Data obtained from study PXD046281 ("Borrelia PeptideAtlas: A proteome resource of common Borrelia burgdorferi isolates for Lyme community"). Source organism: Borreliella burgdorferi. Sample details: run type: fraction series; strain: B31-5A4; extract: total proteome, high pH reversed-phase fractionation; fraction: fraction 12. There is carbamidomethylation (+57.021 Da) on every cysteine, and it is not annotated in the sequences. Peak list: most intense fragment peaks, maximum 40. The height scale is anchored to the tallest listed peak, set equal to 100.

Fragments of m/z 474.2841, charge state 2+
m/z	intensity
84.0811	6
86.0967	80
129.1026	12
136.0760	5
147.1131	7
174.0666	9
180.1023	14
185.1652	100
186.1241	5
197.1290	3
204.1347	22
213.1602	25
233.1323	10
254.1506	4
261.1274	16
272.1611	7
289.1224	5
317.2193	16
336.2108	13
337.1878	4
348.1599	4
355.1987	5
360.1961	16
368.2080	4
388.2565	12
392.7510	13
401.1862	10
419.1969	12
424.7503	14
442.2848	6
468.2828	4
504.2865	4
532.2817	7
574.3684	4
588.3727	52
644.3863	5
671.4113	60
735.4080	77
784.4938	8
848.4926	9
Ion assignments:
147.1131: y_1
204.1347: y_2
317.2193: y_3
388.2565: y_4
588.3727: y_6
735.4080: y_7
368.2080: y_7²⁺
848.4926: y_8
424.7503: y_8²⁺
213.1602: b_2
360.1961: b_3
129.1026: y_1-H2O
186.1241: y_2-H2O
671.4113: y_7-CH4SO
336.2108: y_7-CH4SO²⁺
784.4938: y_8-CH4SO
392.7510: y_8-CH4SO²⁺
185.1652: a_2
442.2848: precursor-CH4SO²⁺
233.1323: IM[Oxidation]-CO internal
254.1506: ISA-H2O internal
261.1274: IM[Oxidation] internal
272.1611: ISA internal
348.1599: M[Oxidation]IS internal
419.1969: M[Oxidation]ISA internal
84.0811: immonium K-NH3
86.0967: immonium L/I
Best hit: VIM[Oxidation]ISALGK (0.99)
PTMs: oxidation on M3
Chemical formula: C42H78N10O12S
Calculated mass: 946.5521 Da
Precursor error: +1.6 ppm
Cleavages seen: 7 of 8